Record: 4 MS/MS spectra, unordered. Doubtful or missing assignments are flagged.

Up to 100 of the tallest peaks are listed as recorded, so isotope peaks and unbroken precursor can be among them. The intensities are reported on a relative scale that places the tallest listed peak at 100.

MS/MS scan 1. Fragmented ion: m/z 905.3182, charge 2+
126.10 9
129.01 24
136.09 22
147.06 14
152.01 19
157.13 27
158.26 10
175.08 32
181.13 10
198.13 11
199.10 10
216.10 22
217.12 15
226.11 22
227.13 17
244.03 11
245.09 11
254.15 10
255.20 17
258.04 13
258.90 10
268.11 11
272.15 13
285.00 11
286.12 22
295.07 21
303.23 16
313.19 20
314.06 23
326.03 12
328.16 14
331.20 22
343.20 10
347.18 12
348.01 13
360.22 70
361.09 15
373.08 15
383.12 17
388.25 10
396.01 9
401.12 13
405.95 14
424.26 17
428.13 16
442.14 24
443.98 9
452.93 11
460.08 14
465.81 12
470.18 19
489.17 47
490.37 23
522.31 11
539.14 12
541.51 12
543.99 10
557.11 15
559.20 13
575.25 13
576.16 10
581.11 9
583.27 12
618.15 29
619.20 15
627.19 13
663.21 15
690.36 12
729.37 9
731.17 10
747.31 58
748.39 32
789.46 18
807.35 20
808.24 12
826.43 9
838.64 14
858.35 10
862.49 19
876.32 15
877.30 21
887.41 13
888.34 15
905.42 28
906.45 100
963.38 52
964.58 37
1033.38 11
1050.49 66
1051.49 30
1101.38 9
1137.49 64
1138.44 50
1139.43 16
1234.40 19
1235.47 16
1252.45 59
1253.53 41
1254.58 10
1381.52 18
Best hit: SS[+79.9663]SSEDSSSEEEEGQR
Estimated confidence: 60%
Close rivals: S[+79.9663]SSSEDSSSEEEEGQR (prob. 25%); SSS[+79.9663]SEDSSSEEEEGQR (prob. 10%)
Source protein: Nucleolar and coiled-body phosphoprotein 1 (Nolc1, E9Q5C9); Measured neutral mass: 1808.622 Da
Fragment matches under the best match: {"157.13": "y1-18 or b2-98", "175.08": "y1", "244.03": "b3-98", "286.12": "y2-17", "303.23": "y2", "314.06": "a3", "331.20": "b4-98", "360.22": "y3", "361.09": "y3+i", "401.12": "a4", "460.08": "b5-98", "489.17": "y4", "575.25": "b6-98", "618.15": "y5", "619.20": "y5+i", "747.31": "y6", "748.39": "y6+i", "858.35": "y7-18", "876.32": "y7", "963.38": "y8", "1033.38": "y9-17", "1050.49": "y9", "1051.49": "y9+i", "1137.49": "y10", "1138.44": "y10+i", "1252.45": "y11", "1253.53": "y11+i", "1381.52": "y12"}

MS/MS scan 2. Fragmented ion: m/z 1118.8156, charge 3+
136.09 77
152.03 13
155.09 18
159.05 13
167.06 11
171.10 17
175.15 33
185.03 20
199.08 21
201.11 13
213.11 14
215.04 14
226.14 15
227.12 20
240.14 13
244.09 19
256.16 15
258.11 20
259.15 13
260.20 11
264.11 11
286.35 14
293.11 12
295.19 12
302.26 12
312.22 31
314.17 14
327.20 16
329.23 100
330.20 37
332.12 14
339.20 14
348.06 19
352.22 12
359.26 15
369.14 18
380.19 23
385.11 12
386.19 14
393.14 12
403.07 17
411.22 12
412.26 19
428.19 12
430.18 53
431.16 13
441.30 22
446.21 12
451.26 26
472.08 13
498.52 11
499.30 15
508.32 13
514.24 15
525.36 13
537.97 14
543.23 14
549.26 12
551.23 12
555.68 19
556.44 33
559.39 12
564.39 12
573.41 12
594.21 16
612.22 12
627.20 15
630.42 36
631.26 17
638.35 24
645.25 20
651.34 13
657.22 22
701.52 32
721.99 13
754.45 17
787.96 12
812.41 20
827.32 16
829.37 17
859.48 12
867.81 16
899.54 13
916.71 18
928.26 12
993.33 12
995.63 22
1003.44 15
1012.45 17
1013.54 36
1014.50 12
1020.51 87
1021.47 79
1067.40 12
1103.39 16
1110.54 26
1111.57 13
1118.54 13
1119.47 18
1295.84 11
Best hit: LGSEEEVDEDLTVDESSQDS[+79.9663]PPSQASLTPGR
Estimated confidence: 70%
Close rivals: LGSEEEVDEDLTVDESS[+79.9663]QDSPPSQASLTPGR (prob. 10%); LGSEEEVDEDLTVDES[+79.9663]SQDSPPSQASLTPGR (prob. 10%); LGSEEEVDEDLT[+79.9663]VDESSQDSPPSQASLTPGR (prob. 10%)
Source protein: Microtubule-associated protein tau (Mapt, P10637); Measured neutral mass: 3353.425 Da
Fragment matches under the best match: {"171.10": "b2", "175.15": "y1", "240.14": "b3-18", "258.11": "b3", "312.22": "y3-17", "329.23": "y3", "369.14": "b4-18", "412.26": "y4-18", "430.18": "y4", "431.16": "y4+i", "525.36": "y5-18", "543.23": "y5", "630.42": "y6", "631.26": "y6+i", "645.25": "b6", "701.52": "y7", "812.41": "y8-17", "829.37": "y8", "1013.54": "y10", "1014.50": "y10+i", "1103.39": "b10", "1110.54": "y11", "1111.57": "y11+i"}

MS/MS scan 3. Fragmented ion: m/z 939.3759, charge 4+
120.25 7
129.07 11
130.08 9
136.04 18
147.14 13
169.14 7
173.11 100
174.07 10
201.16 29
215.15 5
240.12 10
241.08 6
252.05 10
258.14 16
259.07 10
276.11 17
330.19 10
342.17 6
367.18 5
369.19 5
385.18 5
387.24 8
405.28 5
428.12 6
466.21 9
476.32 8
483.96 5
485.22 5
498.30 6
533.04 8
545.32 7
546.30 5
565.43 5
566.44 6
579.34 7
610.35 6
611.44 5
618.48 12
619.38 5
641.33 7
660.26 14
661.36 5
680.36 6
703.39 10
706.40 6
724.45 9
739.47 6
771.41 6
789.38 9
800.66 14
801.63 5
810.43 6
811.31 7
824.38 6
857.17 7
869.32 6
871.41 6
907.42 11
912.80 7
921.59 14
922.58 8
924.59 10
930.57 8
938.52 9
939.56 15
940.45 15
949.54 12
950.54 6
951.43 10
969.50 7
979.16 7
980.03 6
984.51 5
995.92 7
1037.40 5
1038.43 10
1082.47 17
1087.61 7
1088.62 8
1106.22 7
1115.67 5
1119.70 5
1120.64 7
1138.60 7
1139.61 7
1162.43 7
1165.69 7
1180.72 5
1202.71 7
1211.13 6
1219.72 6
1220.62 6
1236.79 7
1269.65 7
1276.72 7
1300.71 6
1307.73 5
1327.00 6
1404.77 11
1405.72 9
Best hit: SLEETLHNVDLS[+79.9663]S[+79.9663]DDELPRDEEALEDS[+79.9663]AEEK
Estimated confidence: 98%
Modifications: phosphorylation on S12, phosphorylation on S13 and phosphorylation on S27; Elemental formula: C144H231N38O73P3; Calculated monoisotopic mass: 3753.4744 Da; Source protein: Caveolae-associated protein 2 (Cavin2, Q63918); Measured neutral mass: 3753.474 Da
Fragment matches: {"129.07": "y1-18", "147.14": "y1", "173.11": "a2", "201.16": "b2", "258.14": "y2-18", "276.11": "y2", "330.19": "b3", "387.24": "y3-18", "405.28": "y3", "476.32": "y4", "545.32": "y5-98", "660.26": "y6-98", "789.38": "y7-98", "800.66": "y14-98^2 or y13^2", "810.43": "b7", "869.32": "y7-18", "907.42": "b8-17", "921.59": "y16-98^2", "1038.43": "b26^3", "1138.60": "b10"}

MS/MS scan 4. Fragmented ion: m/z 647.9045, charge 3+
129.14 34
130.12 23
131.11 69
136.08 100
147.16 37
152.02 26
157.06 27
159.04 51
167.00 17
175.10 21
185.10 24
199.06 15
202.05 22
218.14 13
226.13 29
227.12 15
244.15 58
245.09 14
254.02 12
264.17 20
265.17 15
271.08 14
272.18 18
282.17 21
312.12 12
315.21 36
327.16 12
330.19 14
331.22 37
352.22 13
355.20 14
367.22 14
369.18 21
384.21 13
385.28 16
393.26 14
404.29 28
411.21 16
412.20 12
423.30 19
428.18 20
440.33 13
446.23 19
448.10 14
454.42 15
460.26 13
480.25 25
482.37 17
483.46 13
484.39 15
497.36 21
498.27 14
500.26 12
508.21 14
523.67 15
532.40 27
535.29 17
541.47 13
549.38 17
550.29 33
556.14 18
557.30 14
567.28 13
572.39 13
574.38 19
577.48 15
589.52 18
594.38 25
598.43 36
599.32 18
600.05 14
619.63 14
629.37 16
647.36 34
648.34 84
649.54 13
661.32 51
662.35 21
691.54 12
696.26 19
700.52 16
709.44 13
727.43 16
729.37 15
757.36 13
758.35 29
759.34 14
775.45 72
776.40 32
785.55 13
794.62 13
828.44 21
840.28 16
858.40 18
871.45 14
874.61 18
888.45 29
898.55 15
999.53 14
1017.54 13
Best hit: SAS[+79.9663]SDT[+79.9663]SEELNSQDSPK
Estimated confidence: 20%
Close rivals: SASS[+79.9663]DT[+79.9663]SEELNSQDSPK (prob. 15%); SASSDT[+79.9663]S[+79.9663]EELNSQDSPK (prob. 15%); SASS[+79.9663]DTS[+79.9663]EELNSQDSPK (prob. 15%)
Measured neutral mass: 1940.692 Da
Fragment matches under the best match: {"129.14": "y1-18", "131.11": "a2", "147.16": "y1", "159.04": "b2", "226.13": "y2-18", "244.15": "y2", "315.21": "b4-98", "331.22": "y3", "428.18": "y4-18", "446.23": "y4", "535.29": "b10-98^2", "574.38": "y5", "661.32": "y6", "662.35": "y6+i", "757.36": "y7-18 or b14-98^2", "758.35": "y7-17", "759.34": "y7-17+i", "775.45": "y7", "776.40": "y7+i", "888.45": "y8", "898.55": "b16^2", "1017.54": "y9"}

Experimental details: The sample material stems from Mus musculus. Note that the instrument was Orbitrap Fusion Lumos. Fragment masses are of low resolution, good to about 0.5 m/z.